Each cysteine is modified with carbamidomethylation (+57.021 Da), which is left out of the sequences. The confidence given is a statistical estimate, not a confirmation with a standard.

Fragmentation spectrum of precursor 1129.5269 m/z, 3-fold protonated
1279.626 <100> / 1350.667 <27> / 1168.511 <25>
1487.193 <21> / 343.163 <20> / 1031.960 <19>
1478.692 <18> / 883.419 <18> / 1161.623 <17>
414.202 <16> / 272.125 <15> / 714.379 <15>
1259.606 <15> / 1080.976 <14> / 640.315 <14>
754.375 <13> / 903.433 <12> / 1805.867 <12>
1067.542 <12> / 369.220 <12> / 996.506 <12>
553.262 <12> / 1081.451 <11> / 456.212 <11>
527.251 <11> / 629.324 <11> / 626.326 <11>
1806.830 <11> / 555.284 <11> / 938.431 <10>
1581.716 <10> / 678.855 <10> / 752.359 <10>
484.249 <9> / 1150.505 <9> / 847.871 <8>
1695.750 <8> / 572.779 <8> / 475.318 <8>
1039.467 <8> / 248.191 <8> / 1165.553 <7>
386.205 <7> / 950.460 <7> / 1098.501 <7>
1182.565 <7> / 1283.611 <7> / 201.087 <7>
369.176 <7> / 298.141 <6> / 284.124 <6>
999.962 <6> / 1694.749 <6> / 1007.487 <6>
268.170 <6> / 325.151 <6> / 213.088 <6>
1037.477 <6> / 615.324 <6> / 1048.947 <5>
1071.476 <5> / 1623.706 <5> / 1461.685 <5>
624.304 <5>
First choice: AAEAAPPTQEAQGETEPTEQAPDALEQAADTSR[Label:13C(6)] (prob. 0.99)
PTMs: a heavy SILAC label on R33
Mass error: +2.9 ppm
Matched intensity: 62%
Neutral mass: 3385.559 Da
Peak annotations: 201.087 internal AE, 213.088 internal PD, 268.170 y2, 272.125 b3, 284.124 internal APD, 325.151 b4-H2O, 343.163 b4, 369.176 y7-NH3++, 369.220 y3, 386.205 a5, 414.202 b5, 456.212 internal PTQE, 484.249 y4, 527.251 internal PTQEA, 553.262 internal PPTQE, 555.284 y5, 624.304 internal PPTQEA, 626.326 y6, 640.315 y12++, 754.375 y7, 883.419 y8, 903.433 y17++, 996.506 y9, 1037.477 b11, 1067.542 y10, 1165.553 b12, 1182.565 y11, 1279.626 y12, 1350.667 y13, 1461.685 y14-NH3, 1478.692 y14, 1487.193 y28++, 1581.716 b16, 1805.867 y17

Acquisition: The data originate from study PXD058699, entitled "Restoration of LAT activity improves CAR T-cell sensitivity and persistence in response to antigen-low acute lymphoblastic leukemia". The sample originates from Homo sapiens. The sample: strain: Jurkat (CD22BBz CAR clone) co-incubated with NALM6; material: cells; time: 15 min co-incubation; extract: phosphopeptides (TiO2 and Fe-NTA enrichment); fraction: high pH fraction 6. Proteins were cut into peptides with trypsin. MS/MS on Q Exactive HF-X, fragmentation by HCD.